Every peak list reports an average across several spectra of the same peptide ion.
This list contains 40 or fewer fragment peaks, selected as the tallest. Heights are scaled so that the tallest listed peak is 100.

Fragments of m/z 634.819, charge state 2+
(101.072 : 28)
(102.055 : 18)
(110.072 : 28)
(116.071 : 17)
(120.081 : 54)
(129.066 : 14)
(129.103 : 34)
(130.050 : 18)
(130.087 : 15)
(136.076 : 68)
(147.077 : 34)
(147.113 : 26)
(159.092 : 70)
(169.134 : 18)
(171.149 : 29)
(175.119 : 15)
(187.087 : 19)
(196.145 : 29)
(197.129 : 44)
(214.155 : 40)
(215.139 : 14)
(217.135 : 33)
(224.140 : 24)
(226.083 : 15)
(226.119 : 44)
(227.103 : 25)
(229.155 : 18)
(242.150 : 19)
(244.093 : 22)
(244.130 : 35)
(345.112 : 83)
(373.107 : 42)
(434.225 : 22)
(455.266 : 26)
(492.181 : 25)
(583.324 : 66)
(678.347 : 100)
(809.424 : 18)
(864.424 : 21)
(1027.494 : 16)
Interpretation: QIYWPFTGEK - 85% or QLYWPFTGEK - 10%
PTMs: none; Elemental formula: C62H85N13O16; Share of listed intensity explained: 43%; Backbone bonds with an ion: 5 of 9; Order taken from the database: Q1-I2, P5-F6, T7-E9
Assigned peaks, taking the likeliest candidate:
a1+: 101.072
immonium E: 102.055
immonium F: 120.081
y1-H2O+: 129.103
y1-NH3+: 130.087
immonium Y: 136.076
y1+: 147.113
immonium W: 159.092
a2+: 214.155
b2-H2O+: 224.140
b2+: 242.150
y4+: 434.225
y6+: 678.347
y7+: 864.424
y8+: 1027.494

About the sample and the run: Source species: Escherichia coli. The fragments were produced by HCD.